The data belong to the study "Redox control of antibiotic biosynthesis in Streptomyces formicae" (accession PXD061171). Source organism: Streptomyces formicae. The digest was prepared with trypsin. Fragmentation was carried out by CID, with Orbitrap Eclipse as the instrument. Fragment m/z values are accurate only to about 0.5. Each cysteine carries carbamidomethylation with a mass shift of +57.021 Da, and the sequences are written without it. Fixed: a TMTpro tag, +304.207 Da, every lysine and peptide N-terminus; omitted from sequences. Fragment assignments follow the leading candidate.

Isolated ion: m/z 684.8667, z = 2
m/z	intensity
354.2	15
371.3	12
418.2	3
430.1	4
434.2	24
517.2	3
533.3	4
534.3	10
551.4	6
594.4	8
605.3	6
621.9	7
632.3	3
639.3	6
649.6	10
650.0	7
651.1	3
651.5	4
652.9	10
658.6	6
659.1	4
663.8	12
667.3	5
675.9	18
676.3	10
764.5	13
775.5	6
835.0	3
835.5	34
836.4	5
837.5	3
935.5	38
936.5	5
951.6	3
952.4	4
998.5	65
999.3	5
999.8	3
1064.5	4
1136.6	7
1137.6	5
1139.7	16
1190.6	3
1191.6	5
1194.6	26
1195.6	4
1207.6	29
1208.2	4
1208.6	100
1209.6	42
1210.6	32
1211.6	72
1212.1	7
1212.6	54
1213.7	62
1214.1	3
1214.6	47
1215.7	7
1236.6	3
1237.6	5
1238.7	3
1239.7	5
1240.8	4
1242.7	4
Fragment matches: 371.3 [y3], 534.3 [y4], 605.3 [y5], 775.5 [y7], 935.5 [y8], 434.2 [b1], 594.4 [b2], 764.5 [b4], 835.5 [b5], 998.5 [b6], 1194.6 [b8], 354.2 [y3-NH3], 675.9 [precursor-H2O²⁺], 836.4 [b5 iso1], 936.5 [y8 iso1], 1195.6 [b8 iso1]
Candidate: ECGLAYPVR
Confidence: 0.99
Chemical formula: C54[13C]7H98N14[15N]2O17S
Share of listed intensity explained: 31%
Cleavages seen: 6 of 8
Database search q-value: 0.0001
Taxon: Streptomyces formicae
Observed mass: 1367.719 Da